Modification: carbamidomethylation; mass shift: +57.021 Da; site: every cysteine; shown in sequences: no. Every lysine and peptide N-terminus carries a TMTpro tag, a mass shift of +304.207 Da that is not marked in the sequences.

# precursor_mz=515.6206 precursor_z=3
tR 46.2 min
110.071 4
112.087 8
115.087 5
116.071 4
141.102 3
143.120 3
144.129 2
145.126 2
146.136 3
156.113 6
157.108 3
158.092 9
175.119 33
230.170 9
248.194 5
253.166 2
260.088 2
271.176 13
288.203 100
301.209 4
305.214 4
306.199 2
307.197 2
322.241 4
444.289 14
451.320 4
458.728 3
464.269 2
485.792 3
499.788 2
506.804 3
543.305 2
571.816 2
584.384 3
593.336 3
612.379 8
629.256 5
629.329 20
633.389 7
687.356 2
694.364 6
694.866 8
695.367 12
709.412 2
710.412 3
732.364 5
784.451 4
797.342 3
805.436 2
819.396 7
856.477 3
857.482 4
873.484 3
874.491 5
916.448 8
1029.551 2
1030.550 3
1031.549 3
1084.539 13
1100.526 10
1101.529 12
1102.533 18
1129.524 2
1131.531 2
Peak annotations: 175.119 (y1 +R), 288.203 (y2 +L), 732.364 (y8), 819.396 (y9 +S), 916.448 (y10 +P), 458.728 (y10++), 1084.539 (y12 +PA), 464.269 (b7++), 499.788 (b8++ +A), 543.305 (b9++ +S), 571.816 (b10++ +G), 629.329 (b11++ +D), 157.108 (y1-H2O), 158.092 (y1-NH3), 271.176 (y2-NH3), 612.379 (b3-NH3), 306.199 (b3-H2O++), 260.088 (int SGD), 112.087 (Imm-R-NH3), 305.214 (intact tag)
Peptide: RPAPSGGASGDLR
How sure: secure
Not ruled out: n/a
Bond coverage: 10 of 12; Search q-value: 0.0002; Organism: Homo sapiens; Observed mass: 1543.840 Da; Order taken from the database: P2-A3

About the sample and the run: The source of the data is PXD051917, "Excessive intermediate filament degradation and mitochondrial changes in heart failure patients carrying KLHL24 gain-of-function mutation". The sample material stems from Homo sapiens. Cardiomyocytes were lysed in SDS, reduced, alkylated, digested with trypsin, labelled with TMTpro, pooled and split into 20 high-pH fractions. FFPE heart tissue was digested label-free. Both were run on nanoLC C18 with Orbitrap Exploris 480 DDA. Proteins were subjected to digestion with trypsin. The peptide ions were fragmented by HCD; the mass spectrometer was Orbitrap Exploris 480.